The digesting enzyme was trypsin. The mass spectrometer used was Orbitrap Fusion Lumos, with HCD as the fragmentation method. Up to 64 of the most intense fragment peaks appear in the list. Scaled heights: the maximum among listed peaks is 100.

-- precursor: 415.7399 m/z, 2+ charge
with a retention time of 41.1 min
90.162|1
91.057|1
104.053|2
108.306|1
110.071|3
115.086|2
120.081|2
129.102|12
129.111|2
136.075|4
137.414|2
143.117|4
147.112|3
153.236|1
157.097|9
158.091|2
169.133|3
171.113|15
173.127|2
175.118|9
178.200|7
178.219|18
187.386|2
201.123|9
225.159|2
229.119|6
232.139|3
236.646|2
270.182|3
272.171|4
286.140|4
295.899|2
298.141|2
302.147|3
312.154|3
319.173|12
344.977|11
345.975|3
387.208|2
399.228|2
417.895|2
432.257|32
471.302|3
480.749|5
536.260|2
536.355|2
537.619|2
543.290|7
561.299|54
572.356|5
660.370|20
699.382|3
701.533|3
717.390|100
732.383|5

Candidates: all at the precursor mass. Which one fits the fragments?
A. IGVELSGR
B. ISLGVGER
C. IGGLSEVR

Answer: A

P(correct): 99%
Peak assignments:
| m/z | ion |
|---|---|
| 717.390 | y7+ |
| 561.299 | y5+ |
| 432.257 | y4+ |
| 660.370 | y6+ |
| 171.113 | b2+ |
| 319.173 | y3+ |
| 129.102 | internal GV-CO |
| 157.097 | internal GV |
| 175.118 | y1+ |
| 201.123 | internal LS |
| 543.290 | y5-H2O+ |
| 229.119 | internal VE |
| 143.117 | a2+ |
| 286.140 | internal GVE |
| 302.147 | y3-NH3+ |
| 270.182 | b3+ |
| 232.139 | y2+ |
| 699.382 | y7-H2O+ |
| 399.228 | b4+ |
| 173.127 | internal LS-CO |
| 158.091 | y1-NH3+ |